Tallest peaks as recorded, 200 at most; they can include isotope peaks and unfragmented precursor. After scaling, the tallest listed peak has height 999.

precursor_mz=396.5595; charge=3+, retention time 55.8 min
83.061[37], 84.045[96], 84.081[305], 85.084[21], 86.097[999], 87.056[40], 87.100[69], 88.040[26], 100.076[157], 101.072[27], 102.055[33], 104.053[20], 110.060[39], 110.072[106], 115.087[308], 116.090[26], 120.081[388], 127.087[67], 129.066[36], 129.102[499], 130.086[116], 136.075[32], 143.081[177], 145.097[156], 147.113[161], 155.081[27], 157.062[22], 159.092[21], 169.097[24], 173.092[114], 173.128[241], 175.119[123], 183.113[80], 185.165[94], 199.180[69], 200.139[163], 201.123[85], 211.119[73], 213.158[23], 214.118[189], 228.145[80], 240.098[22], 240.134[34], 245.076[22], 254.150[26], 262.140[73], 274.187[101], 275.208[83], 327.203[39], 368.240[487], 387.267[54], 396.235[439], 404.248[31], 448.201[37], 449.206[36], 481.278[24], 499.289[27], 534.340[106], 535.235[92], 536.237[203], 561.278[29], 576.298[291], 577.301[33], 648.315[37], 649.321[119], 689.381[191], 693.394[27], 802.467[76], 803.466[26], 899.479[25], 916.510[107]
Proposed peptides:
1) ATVNLLGDEKK: 0.99
Mods: none
Elemental formula: C51H90N14O18
Theoretical neutral mass: 1186.6558 Da
Error: +0.8 ppm
Explained intensity: 44%
Cleavages seen: 8 of 10
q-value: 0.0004
Measured neutral mass: 1186.657 Da
Order not fixed by the main ion series: A1-T2, G7-D8
Fragment matches: y1 147.11 | y2 275.21 | y3 404.25 | y5 576.30 | y6 689.38 | y7 802.47 | y8 916.51 | b2 173.09 | b5 499.29 | y1-H2O 129.10 | y1-NH3 130.09 | y8-NH3 899.48 | b2-H2O 155.08 | b3-H2O 254.15 | b5-H2O 481.28 | a2 145.10 | internal VNL 327.20 | Imm-E-H2O 84.05 | Imm-K-NH3 84.08 | Imm-L/I 86.10 | Imm-N 87.06 | Imm-D 88.04 | Imm-E 102.06 | Imm-K-NH3 iso1 85.08 | Imm-L/I iso1 87.10 | y5 iso1 577.30 | y7 iso1 803.47

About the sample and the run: Digestion: trypsin. Acquired on Q Exactive Plus.